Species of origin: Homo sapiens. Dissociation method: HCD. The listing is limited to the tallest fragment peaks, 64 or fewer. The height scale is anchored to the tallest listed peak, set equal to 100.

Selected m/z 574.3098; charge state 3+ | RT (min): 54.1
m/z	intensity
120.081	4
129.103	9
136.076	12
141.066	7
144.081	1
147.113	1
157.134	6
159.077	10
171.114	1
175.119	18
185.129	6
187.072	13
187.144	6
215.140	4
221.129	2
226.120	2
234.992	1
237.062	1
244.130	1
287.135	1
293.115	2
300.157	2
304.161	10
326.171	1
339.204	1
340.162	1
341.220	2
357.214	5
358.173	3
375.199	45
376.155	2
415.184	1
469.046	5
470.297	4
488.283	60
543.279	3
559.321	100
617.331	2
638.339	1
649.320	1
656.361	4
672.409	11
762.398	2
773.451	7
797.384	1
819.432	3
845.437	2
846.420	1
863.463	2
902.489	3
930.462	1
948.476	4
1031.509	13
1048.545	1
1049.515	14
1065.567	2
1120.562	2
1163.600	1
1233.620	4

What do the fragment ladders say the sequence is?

The 3+ precursor at m/z 574.3098 corresponds to a neutral mass of 1719.908 Da.

The y ions, taken from the C-terminus, build up from water plus a proton (19.018):
y1 175.119: +156.101 = R
y2 304.161: +129.042 = E
y3 375.199: +71.038 = A
y4 488.283: +113.084 = L/I
y5 559.321: +71.038 = A
y6 672.409: +113.088 = L/I
y7 773.451: +101.042 = T
y8 902.489: +129.038 = E
y9 1065.567: +163.078 = Y
Between the last y ion and the whole peptide (MH+): 655.35 = a stretch of undetermined residues

From a start of one proton (1.007), the b ions read from the N-terminal end:
b ion 187.072: +186.065 = a gap that fits W, or A + D, or E + G (order open)
b ion 300.157: +113.085 = L/I
b ion 415.184: +115.027 = D
b ion 543.279: +128.095 = K
b ion 656.361: +113.082 = L/I
b ion 819.432: +163.071 = Y
b ion 948.476: +129.044 = E
b ion 1049.515: +101.039 = T
b ion 1233.620: +184.105 = a gap that fits A + L/I (order open)

The steps fix [186.065]LDKLYETLALAER, where a mass stands for residues that they leave open. L is written for L/I.

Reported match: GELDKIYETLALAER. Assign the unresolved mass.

The gap of 186.065 is GE, calculated 186.064.
Total: 1719.904 Da calculated, 1719.908 Da from the precursor.

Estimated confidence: 0.99
Matched peaks: immonium Y 136.076, int. LA-CO 157.134, a(2) 159.077, y(1) 175.119, int. LA 185.129, b(2) 187.072, int. TL-CO 187.144, int. TL 215.140, int. DK 244.130, y(2)-NH3 287.135, int. YE 293.115, b(3) 300.157, y(2) 304.161, int. LDK 357.214, y(3)-NH3 358.173, y(3) 375.199, b(4) 415.184, int. LDKI 470.297, y(4) 488.283, b(5) 543.279, y(5) 559.321, b(11)++ 617.331, b(6) 656.361, y(6) 672.409, y(7) 773.451, b(7) 819.432, y(8) 902.489, b(8)-H2O 930.462, b(8) 948.476, b(9)-H2O 1031.509, y(9)-NH3 1048.545, b(9) 1049.515, y(9) 1065.567, b(11) 1233.620